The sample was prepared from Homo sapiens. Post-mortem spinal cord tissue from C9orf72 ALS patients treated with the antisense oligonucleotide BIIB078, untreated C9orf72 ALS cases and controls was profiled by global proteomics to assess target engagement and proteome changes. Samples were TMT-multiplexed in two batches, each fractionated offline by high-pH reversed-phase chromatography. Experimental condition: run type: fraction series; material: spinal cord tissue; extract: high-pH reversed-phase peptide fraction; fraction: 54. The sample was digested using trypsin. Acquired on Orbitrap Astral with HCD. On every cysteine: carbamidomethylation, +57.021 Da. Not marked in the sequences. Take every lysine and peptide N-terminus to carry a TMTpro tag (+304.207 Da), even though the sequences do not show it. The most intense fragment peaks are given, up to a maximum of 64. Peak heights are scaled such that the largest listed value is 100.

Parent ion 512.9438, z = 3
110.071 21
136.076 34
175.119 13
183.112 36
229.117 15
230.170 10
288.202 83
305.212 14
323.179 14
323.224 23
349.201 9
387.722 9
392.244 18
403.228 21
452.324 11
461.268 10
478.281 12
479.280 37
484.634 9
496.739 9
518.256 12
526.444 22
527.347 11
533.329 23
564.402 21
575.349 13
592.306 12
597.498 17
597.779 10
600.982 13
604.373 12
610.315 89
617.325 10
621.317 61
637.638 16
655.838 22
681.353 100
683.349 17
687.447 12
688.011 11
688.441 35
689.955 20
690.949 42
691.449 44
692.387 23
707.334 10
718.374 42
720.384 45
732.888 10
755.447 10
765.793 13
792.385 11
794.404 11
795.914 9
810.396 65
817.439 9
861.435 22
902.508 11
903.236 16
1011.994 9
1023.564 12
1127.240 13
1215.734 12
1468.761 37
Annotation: y1 = 175.119, y2 = 288.202, y3 = 403.228, y4 = 518.256, y5 = 617.325, y6 = 718.374, y7 = 817.439, b1 = 392.244, b4 = 621.317, b5 = 720.384, a5 = 692.387, cleaved tag = 305.212
Match: SGDGVVTVDDLR (firm, 99%)
Modified residues: only the fixed ones; Formula: C58[13C]7H110N16[15N]2O24; Theoretical neutral mass: 1535.8116 Da; Precursor error: -1.3 ppm; Share of listed intensity explained: 24%; Backbone bonds with an ion: 9 of 11; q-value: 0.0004; Protein: Calcyphosin (CAPS, Q13938); Protein positions: 194-205; Species: Homo sapiens